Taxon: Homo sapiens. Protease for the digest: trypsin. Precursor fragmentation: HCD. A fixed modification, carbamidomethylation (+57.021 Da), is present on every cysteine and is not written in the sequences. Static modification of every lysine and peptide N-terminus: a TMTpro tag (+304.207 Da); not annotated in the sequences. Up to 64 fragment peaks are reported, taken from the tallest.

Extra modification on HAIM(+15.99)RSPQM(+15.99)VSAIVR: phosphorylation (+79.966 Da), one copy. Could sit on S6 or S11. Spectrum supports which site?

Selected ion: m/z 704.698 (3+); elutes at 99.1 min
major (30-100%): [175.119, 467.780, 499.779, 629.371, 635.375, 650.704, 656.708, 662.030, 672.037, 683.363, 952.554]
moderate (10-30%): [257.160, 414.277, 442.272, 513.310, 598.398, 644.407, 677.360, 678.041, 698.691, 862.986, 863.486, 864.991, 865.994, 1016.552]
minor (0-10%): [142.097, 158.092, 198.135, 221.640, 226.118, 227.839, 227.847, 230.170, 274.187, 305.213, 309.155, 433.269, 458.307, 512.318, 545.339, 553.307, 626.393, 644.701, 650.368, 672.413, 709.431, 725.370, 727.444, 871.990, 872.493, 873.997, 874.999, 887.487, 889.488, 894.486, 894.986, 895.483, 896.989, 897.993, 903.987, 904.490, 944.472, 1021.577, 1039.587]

Result: site S6, HAIM(+15.99)RS(+79.97)PQM(+15.99)VSAIVR. Putting the modification on S6 matches y_5 at 545.339 and y_6 at 644.407; putting it on S11 does not.

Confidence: high, 99%
Ion assignments: 158.09 (y_1-NH3) | 175.12 (y_1) | 221.64 (b_1^2) | 257.16 (b_2^2) | 274.19 (y_2) | 305.21 (whole tag) | 414.28 (a_1) | 442.27 (b_1) | 458.31 (y_4) | 499.78 (b_6-H3PO4^2) | 513.31 (b_2) | 545.34 (y_5) | 598.40 (a_3) | 626.39 (b_3) | 644.41 (y_6) | 672.04 (precursor-H3PO4^3) | 683.36 (precursor-CH4SO^3) | 698.69 (precursor-H2O^3) | 709.43 (b_4-CH4SO) | 727.44 (y_7-CH4SO) | 952.55 (y_9-CH4SO) | 1016.55 (y_9)